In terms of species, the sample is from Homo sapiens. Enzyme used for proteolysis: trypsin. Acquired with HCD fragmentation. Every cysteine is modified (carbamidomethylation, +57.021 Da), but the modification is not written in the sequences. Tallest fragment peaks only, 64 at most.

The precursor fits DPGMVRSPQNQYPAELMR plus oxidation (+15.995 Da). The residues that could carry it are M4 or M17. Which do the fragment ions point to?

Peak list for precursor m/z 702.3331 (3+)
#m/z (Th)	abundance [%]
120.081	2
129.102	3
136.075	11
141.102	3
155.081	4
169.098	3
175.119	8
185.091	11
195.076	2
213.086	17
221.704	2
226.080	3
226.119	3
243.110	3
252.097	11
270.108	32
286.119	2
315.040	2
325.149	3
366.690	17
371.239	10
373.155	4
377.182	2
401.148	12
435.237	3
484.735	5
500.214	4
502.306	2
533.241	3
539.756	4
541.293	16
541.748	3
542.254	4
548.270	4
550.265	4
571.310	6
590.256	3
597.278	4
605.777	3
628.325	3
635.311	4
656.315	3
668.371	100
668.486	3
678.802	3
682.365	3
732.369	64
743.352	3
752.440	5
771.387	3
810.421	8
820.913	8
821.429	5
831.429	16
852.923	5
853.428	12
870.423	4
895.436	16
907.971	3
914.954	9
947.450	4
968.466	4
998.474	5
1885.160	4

ion(s): y_6²⁺ at 366.690, y_6 at 732.369 and y_7 at 895.436 | fits: M17 | does not fit: M4. M17 bears the modification, and the peptide is DPGMVRSPQNQYPAELM[+15.9949]R.

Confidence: 99%
Matched peaks:
- immonium Y, 136.08
- int(PA-CO), 141.10
- int(PG), 155.08
- int(PA), 169.10
- y_1, 175.12
- a_2, 185.09
- b_2-H2O, 195.08
- b_2, 213.09
- int(PQ), 226.12
- int(QN), 243.11
- b_3-H2O, 252.10
- b_3, 270.11
- int(PGM), 286.12
- y_6²⁺, 366.69
- y_3-CH4SO, 371.24
- a_4, 373.16
- b_4, 401.15
- y_3, 435.24
- b_9²⁺, 484.74
- b_5, 500.21
- b_10-NH3²⁺, 533.24
- int(PGMVR), 541.29
- b_10²⁺, 541.75
- b_10²⁺ isotope, 542.25
- b_11-NH3²⁺, 597.28
- b_11²⁺, 605.78
- a_6, 628.33
- y_5, 635.31
- b_6, 656.32
- y_6-CH4SO, 668.37
- b_12-NH3²⁺, 678.80
- y_6, 732.37
- b_7, 743.35
- y_7-CH4SO, 831.43
- y_14²⁺, 852.92
- y_7, 895.44
- b_9, 968.47